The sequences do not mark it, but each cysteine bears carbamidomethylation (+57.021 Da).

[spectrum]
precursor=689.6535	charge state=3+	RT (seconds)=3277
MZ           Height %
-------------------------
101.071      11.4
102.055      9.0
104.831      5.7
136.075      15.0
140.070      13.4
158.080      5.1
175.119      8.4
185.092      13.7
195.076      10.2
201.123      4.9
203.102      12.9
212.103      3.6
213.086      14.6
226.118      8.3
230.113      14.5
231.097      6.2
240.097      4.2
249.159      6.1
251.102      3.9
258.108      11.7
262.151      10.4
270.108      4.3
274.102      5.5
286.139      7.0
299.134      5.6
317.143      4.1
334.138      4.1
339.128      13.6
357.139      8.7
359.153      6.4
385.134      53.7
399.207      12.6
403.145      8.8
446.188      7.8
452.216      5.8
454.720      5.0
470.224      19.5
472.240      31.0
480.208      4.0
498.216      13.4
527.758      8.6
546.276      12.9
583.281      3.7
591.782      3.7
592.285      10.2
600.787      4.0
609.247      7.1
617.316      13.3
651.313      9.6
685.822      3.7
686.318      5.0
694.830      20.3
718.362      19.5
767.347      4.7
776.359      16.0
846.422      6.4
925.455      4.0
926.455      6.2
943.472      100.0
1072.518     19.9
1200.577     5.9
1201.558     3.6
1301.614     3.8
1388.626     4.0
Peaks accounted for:
175.119  y1
262.151  y2
399.207  y3
546.276  y4
617.316  y5
718.362  y6
846.422  y7
943.472  y8
472.240  y8(2+)
1072.518  y9
1200.577  y10
600.787  y10(2+)
1301.614  y11
651.313  y11(2+)
694.830  y12(2+)
776.359  y13(2+)
231.097  b2
403.145  b4
925.455  y8-H2O
926.455  y8-NH3
527.758  y9-H2O(2+)
591.782  y10-H2O(2+)
685.822  y12-H2O(2+)
686.318  y12-NH3(2+)
213.086  b2-H2O
270.108  b3-H2O
385.134  b4-H2O
498.216  b5-H2O
102.055  a1
203.102  a2
212.103  internal TQ-H2O
226.118  internal PQ
230.113  internal TQ
240.097  internal QE-H2O
251.102  internal YS
258.108  internal QE
274.102  internal TGD
286.139  internal GDI
299.134  internal STQ-H2O
317.143  internal STQ
359.153  internal TQE
446.188  internal STQE
480.208  internal YSTQ
101.071  Imm-Q
136.075  Imm-Y
Call: ETGDIYSTQEPQTAFHSR (0.99)
PTMs: none; Calculated monoisotopic mass: 2065.9341 Da; Share of listed intensity explained: 79%; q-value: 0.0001; From protein: PCI domain-containing protein (AXG93_4170s1120, A0A176VMY3)

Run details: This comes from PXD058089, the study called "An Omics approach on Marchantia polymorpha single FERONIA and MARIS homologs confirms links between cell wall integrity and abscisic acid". The sample was obtained from Marchantia polymorpha. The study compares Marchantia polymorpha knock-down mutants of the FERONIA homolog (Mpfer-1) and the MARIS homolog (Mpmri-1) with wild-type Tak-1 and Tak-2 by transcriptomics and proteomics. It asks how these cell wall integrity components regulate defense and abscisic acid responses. The sample: run type: fraction series; material: thallus with rhizoids; pooled conditions: Tak-1, Tak-2, Mpfer-1, Mpmri-1; extract: strong cation exchange fractionation; fraction: SCX fraction 6. The enzyme used for digestion was trypsin. For these measurements the instrument was Q Exactive Plus and fragmentation was done by HCD.